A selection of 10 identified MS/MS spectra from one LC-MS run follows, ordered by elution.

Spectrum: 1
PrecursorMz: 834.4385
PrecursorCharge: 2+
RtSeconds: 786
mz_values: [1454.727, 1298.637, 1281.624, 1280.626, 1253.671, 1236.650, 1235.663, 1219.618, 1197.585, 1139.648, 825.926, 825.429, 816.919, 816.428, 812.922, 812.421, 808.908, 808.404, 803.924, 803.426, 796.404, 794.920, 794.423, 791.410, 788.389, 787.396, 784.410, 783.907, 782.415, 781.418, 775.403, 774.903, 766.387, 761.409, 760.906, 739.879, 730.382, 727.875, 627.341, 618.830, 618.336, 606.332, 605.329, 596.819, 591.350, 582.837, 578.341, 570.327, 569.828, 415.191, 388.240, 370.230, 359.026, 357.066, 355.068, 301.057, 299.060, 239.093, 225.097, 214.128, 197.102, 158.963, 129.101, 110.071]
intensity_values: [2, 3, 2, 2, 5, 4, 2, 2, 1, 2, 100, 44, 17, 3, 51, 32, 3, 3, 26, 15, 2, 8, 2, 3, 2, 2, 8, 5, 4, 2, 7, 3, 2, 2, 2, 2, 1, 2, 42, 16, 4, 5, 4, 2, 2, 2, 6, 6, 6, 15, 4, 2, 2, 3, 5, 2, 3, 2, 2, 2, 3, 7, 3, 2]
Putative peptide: GRRTLRVQGNDHSAT
ID confidence: very likely, 90%
Lower-ranked matches: nothing close
Calculated mass: 1666.8612 Da
Protein: Inter-alpha-trypsin inhibitor heavy chain H4 (ITIH4, Q14624)
Fragment matches: 110.07 [imm(H)], 197.10 [b2-NH3], 214.13 [b2], 225.10 [int. HS], 370.23 [b3], 415.19 [y4], 569.83 [b10++], 570.33 [b10++ 13C], 618.34 [b11-H2O++], 618.83 [b11-NH3++], 627.34 [b11++], 727.88 [y13++], 730.38 [b13-H2O++], 766.39 [b14-NH3++], 774.90 [b14++], 825.43 [p-H2O++], 825.93 [p-NH3++], 1197.59 [y11], 1235.66 [b11-H2O], 1236.65 [b11-NH3], 1253.67 [b11], 1280.63 [y12-H2O], 1281.62 [y12-H2O 13C], 1298.64 [y12], 1454.73 [y13]

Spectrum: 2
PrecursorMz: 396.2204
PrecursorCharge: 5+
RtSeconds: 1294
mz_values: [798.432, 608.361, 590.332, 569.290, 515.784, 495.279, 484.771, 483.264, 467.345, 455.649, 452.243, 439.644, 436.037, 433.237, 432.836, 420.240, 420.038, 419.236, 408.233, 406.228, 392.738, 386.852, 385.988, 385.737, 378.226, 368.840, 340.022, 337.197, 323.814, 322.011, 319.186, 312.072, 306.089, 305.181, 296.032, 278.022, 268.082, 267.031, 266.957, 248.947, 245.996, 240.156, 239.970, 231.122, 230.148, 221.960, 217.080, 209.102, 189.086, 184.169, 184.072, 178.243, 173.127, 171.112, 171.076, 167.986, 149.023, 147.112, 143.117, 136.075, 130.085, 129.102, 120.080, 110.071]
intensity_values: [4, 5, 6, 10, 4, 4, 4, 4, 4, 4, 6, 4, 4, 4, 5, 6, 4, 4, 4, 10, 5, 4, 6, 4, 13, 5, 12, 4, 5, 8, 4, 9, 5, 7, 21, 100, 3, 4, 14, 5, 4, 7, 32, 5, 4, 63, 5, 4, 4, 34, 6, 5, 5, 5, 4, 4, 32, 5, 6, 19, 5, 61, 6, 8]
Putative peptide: AKHAVSEGTKAVTKYTSAK
ID confidence: very likely, 90%
Lower-ranked matches: nothing close
Calculated mass: 1976.0691 Da
Fragment matches: 110.07 [imm(H)], 129.10 [y1-H2O], 130.09 [y1-NH3], 136.08 [imm(Y)], 147.11 [y1], 305.18 [y3], 319.19 [b3-H2O], 337.20 [b3], 406.23 [y4], 408.23 [b4], 484.77 [y9++], 569.29 [y5], 798.43 [y7]

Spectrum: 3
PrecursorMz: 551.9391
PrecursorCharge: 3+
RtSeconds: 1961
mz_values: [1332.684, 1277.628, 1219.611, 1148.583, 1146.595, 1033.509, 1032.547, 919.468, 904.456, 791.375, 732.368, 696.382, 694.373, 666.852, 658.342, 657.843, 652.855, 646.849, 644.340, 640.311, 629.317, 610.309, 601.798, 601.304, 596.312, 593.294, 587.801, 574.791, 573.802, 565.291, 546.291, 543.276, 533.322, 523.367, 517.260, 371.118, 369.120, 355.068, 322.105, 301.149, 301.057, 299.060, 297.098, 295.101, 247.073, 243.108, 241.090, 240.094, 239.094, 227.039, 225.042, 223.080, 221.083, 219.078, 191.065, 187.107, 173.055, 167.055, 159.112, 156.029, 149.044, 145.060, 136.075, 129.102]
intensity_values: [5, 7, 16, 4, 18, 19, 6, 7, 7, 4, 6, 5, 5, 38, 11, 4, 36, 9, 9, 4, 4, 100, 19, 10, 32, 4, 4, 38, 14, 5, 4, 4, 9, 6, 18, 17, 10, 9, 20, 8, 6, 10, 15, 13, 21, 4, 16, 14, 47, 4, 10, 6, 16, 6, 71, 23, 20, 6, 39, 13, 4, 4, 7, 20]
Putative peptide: SVNKYRGTAGNALMDG
ID confidence: very likely, 90%
Lower-ranked matches: nothing close
Calculated mass: 1652.7941 Da
Protein: Fibrinogen beta chain (FGB, P02675)
Fragment matches: 136.08 [imm(Y)], 159.11 [a2], 173.06 [y2-H2O], 187.11 [b2], 191.07 [y2], 219.08 [int. MD-CO], 243.11 [int. AGN], 247.07 [int. MD], 301.15 [b3], 322.11 [y3], 574.79 [b11++], 601.30 [b12-H2O++], 601.80 [b12-NH3++], 610.31 [b12++], 657.84 [b13-H2O++], 658.34 [b13-NH3++], 666.85 [b13++], 732.37 [b14++], 1148.58 [b11], 1219.61 [b12], 1332.68 [b13]

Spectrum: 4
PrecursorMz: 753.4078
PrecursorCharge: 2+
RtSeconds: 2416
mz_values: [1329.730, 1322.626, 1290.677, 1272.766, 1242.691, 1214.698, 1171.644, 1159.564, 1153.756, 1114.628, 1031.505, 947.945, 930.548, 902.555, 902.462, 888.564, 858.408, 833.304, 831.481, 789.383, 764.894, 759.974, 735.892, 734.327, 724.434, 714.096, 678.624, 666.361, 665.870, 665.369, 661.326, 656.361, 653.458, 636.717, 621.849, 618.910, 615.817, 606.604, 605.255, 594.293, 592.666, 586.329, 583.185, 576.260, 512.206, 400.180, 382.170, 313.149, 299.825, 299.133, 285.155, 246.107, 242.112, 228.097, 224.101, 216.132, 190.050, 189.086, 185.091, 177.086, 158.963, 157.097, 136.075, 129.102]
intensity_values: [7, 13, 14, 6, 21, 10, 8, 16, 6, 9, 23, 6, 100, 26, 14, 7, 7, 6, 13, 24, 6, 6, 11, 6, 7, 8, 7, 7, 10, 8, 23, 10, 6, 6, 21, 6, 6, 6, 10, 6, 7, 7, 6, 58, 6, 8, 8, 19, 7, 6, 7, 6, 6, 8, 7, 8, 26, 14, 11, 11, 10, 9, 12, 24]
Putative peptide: SKGLFRAAVPSGASTG
ID confidence: very likely, 90%
Lower-ranked matches: nothing close
Calculated mass: 1504.7998 Da
Protein: Alpha-enolase (ENO1, P06733)
Fragment matches: 177.09 [y2], 216.13 [b2], 224.10 [int. PSG-H2O], 242.11 [int. PSG], 246.11 [y3-H2O], 313.15 [int. PSGA], 400.18 [int. PSGAS], 576.26 [y7], 586.33 [b12++], 621.85 [b13++], 656.36 [b14-H2O++], 665.37 [b14++], 665.87 [b14++ 13C], 666.36 [b14++ 13C2], 831.48 [b8], 902.56 [a9], 930.55 [b9], 1114.63 [b11], 1171.64 [b12], 1214.70 [a13], 1242.69 [b13], 1290.68 [y14], 1329.73 [b14]

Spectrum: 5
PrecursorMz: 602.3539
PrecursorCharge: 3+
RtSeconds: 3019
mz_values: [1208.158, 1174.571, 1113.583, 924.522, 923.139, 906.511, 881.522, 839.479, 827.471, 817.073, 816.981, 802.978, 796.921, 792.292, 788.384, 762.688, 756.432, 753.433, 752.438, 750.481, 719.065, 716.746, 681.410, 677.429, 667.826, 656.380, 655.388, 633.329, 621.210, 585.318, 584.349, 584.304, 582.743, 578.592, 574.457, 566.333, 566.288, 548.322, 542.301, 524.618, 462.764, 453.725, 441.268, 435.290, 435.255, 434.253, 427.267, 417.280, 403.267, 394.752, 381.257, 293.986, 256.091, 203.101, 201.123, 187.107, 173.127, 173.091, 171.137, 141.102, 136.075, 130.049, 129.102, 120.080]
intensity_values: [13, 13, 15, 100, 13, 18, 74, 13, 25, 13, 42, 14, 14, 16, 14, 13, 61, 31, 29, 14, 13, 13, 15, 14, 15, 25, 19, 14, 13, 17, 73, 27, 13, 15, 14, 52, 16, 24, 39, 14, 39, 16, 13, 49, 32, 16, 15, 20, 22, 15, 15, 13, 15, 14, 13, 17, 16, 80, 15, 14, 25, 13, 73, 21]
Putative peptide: KPPKVSLMPATLARAAPG
ID confidence: very likely, 90%
Lower-ranked matches: nothing close
Calculated mass: 1804.0393 Da
Protein: Tapasin (TAPBP, O15533)
Fragment matches: 173.09 [y2], 441.27 [b8++], 462.76 [y10++], 542.30 [y6], 655.39 [y7], 656.38 [int. PKVSLM], 750.48 [b7], 756.43 [y8], 816.98 [b16++], 827.47 [y9], 881.52 [b8], 906.51 [y10-H2O], 924.52 [y10]

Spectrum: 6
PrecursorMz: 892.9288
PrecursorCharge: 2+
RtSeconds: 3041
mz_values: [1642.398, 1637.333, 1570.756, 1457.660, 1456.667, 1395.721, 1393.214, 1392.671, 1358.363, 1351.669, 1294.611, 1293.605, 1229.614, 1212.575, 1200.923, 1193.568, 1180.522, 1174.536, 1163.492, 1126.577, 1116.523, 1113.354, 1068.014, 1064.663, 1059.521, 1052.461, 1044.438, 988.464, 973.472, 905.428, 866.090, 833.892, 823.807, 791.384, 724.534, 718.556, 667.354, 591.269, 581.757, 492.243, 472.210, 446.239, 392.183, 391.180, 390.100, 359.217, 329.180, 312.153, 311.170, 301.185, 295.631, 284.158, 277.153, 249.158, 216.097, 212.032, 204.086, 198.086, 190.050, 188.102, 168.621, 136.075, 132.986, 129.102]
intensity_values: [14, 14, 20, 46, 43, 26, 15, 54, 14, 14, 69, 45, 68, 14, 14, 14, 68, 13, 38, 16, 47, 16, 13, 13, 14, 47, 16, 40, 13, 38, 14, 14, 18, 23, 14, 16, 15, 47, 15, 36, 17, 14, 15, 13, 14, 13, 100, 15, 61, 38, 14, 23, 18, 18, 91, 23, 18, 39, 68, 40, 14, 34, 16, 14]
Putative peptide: NTLYLQM(ox)NSLRAEDT
ID confidence: near certain, 99%
Lower-ranked matches: nothing close
Calculated mass: 1783.8411 Da
Fragment matches: 136.08 [imm(Y)], 188.10 [a2], 198.09 [b2-H2O], 216.10 [b2], 249.16 [int. LY-CO], 277.15 [int. LY], 301.19 [a3], 311.17 [b3-H2O], 312.15 [b3-NH3], 329.18 [b3], 472.21 [int. RAED], 492.24 [b4], 581.76 [y10-H2O++], 591.27 [y5], 791.38 [y7], 905.43 [y8], 988.46 [y9-CH4SO], 1052.46 [y9], 1116.52 [y10-CH4SO], 1163.49 [y10-NH3], 1180.52 [y10], 1229.61 [y11-CH4SO], 1293.61 [y11], 1294.61 [y11 13C], 1392.67 [y12-CH4SO], 1456.67 [y12], 1457.66 [y12 13C]

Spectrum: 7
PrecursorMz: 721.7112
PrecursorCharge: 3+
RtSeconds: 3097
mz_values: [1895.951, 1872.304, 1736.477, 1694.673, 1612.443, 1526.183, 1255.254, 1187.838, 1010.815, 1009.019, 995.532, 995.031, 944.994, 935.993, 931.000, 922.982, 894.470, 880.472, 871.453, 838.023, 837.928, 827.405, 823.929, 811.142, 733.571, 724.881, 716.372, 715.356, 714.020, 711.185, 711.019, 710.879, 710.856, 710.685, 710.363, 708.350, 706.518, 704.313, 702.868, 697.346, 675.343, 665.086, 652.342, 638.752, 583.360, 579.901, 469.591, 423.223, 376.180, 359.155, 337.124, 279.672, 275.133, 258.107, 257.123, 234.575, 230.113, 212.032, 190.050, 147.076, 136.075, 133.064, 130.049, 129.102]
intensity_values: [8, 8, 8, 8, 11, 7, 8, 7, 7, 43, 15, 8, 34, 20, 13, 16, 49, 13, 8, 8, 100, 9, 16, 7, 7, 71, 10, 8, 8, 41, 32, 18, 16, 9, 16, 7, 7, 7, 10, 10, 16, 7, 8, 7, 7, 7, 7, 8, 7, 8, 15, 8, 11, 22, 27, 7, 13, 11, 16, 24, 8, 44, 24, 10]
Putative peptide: TSRGSQQYRALTVPELTQQ
ID confidence: very likely, 90%
Lower-ranked matches: nothing close
Calculated mass: 2162.1080 Da
Fragment matches: 130.05 [y1-NH3], 136.08 [imm(Y)], 147.08 [y1], 230.11 [int. TQ], 257.12 [y2-H2O], 258.11 [y2-NH3], 275.13 [y2], 359.16 [y3-NH3], 376.18 [y3], 675.34 [b12++], 697.35 [y6-H2O], 715.36 [y6], 716.37 [b13-NH3++], 724.88 [b13++], 837.93 [b15++], 894.47 [b16++], 935.99 [b17-H2O++], 944.99 [b17++], 1009.02 [b18++]

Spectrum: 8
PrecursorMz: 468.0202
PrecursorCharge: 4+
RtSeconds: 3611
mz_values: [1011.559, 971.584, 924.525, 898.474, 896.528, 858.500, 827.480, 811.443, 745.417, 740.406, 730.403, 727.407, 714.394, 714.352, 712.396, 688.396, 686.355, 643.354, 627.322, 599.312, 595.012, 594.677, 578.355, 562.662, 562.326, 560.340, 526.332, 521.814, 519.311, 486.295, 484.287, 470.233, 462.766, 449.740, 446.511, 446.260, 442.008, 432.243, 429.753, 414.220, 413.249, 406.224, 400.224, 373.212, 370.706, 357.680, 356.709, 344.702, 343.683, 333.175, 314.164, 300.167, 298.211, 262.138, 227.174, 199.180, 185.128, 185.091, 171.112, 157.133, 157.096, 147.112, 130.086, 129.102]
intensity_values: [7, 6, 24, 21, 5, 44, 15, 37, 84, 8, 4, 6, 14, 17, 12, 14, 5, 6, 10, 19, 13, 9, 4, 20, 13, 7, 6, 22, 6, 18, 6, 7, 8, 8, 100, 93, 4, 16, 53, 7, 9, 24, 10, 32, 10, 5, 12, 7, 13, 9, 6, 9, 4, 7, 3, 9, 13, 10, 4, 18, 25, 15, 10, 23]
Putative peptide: SPERPFLAILGGAKVADK
ID confidence: near certain, 99%
Lower-ranked matches: nothing close
Calculated mass: 1868.0520 Da
Protein: Phosphoglycerate kinase 1 (PGK1, P00558)
Fragment matches: 129.10 [y1-H2O], 130.09 [y1-NH3], 147.11 [y1], 157.10 [a2], 157.13 [int. LA-CO], 171.11 [int. LG], 185.09 [b2], 185.13 [int. LA], 199.18 [int. IL-CO], 227.17 [int. IL], 262.14 [y2], 298.21 [int. LAI], 333.18 [y3], 344.70 [y7++], 357.68 [b6++], 373.21 [y8++], 414.22 [b7++], 429.75 [y9++], 432.24 [y4], 446.26 [y17++++], 446.51 [y17++++ 13C], 449.74 [b8++], 470.23 [b4], 486.30 [y10++], 519.31 [y15+++], 521.81 [y11++], 560.34 [y5], 562.33 [y16+++], 562.66 [y16+++ 13C], 578.36 [y12++], 594.68 [y17+++], 595.01 [y17+++ 13C], 627.32 [int. PERPF], 686.36 [a6], 688.40 [y7], 714.35 [b6], 727.41 [y8-H2O], 740.41 [int. PERPFL], 745.42 [y8], 858.50 [y9], 898.47 [b8], 971.58 [y10], 1011.56 [b9]

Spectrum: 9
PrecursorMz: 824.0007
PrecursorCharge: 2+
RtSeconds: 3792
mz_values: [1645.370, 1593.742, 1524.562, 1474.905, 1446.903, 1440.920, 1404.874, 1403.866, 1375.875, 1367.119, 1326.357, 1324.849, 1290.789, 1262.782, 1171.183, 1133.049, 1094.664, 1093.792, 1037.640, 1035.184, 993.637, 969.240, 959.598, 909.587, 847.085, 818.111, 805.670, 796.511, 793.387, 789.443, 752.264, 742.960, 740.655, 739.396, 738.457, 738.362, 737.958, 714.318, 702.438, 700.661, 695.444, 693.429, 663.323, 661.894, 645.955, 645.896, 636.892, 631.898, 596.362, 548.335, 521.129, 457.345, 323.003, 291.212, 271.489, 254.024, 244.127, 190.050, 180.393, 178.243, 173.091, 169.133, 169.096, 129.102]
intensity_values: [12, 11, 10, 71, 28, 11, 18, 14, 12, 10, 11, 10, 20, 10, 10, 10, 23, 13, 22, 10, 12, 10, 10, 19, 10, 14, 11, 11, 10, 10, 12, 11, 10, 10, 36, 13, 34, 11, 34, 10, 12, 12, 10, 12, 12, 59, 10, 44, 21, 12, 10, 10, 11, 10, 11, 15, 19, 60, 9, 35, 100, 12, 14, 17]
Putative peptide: RKPSLLTLQGPVLAPG
ID confidence: near certain, 99%
Lower-ranked matches: nothing close
Calculated mass: 1645.9879 Da
Fragment matches: 169.10 [int. AP], 173.09 [y2], 244.13 [y3], 596.36 [b11++], 636.89 [b12-H2O++], 645.90 [b12++], 693.43 [b13-H2O++], 695.44 [b6], 702.44 [b13++], 737.96 [b14++], 738.46 [b14++ 13C], 796.51 [b7], 909.59 [b8], 1037.64 [b9], 1094.66 [b10], 1262.78 [a12], 1290.79 [b12], 1375.88 [a13], 1403.87 [b13], 1404.87 [b13 13C], 1446.90 [a14], 1474.91 [b14]

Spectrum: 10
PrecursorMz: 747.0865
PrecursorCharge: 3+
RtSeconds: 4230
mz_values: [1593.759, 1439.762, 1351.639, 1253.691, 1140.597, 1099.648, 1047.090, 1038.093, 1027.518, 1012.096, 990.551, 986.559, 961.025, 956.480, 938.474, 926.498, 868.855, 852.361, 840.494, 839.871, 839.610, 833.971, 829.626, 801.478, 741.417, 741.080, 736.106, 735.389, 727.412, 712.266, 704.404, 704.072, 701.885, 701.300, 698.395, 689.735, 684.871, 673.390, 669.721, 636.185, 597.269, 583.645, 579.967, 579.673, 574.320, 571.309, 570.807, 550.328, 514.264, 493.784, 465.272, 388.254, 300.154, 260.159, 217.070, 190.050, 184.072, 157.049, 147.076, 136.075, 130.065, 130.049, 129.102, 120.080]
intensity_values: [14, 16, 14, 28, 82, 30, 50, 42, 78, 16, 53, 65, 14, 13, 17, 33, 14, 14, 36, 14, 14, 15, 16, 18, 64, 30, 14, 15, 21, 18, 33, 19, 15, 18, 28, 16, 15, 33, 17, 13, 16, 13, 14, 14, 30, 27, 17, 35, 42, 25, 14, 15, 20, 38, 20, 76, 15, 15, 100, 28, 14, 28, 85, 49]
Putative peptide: ESPERPFLAILGGAKVADKIQ
ID confidence: near certain, 99%
Lower-ranked matches: nothing close
Calculated mass: 2238.2372 Da
Protein: Phosphoglycerate kinase 1 (PGK1, P00558)
Fragment matches: 120.08 [imm(F)], 130.05 [y1-NH3], 147.08 [y1], 260.16 [y2], 388.25 [y3], 465.27 [y9++], 493.78 [y10++], 514.26 [b9++], 550.33 [y11++], 570.81 [b10++], 574.32 [y5], 673.39 [y6], 704.07 [y20+++], 704.40 [y20+++ 13C], 741.08 [p-H2O+++], 741.42 [p-NH3+++], 801.48 [y7], 926.50 [b18++], 938.47 [b8-H2O], 956.48 [b8], 986.56 [y10], 990.55 [b19++], 1012.10 [y19++], 1027.52 [b9], 1038.09 [b20-H2O++], 1047.09 [b20++], 1099.65 [y11], 1140.60 [b10], 1253.69 [b11]

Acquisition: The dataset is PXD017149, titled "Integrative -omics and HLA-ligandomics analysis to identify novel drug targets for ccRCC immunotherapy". Sample organism: Homo sapiens. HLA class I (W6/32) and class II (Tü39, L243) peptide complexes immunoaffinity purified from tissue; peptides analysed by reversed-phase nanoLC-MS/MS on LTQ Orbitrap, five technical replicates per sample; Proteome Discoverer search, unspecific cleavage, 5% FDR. Recorded for this sample: material: tumor tissue; clinical group: clear cell renal cell carcinoma; extract: HLA class II peptides (Tü39 and L243 immunoprecipitation). Digestion: none; peptides measured without protease treatment. Peptides were fragmented with HCD and the spectra were recorded on LTQ Orbitrap.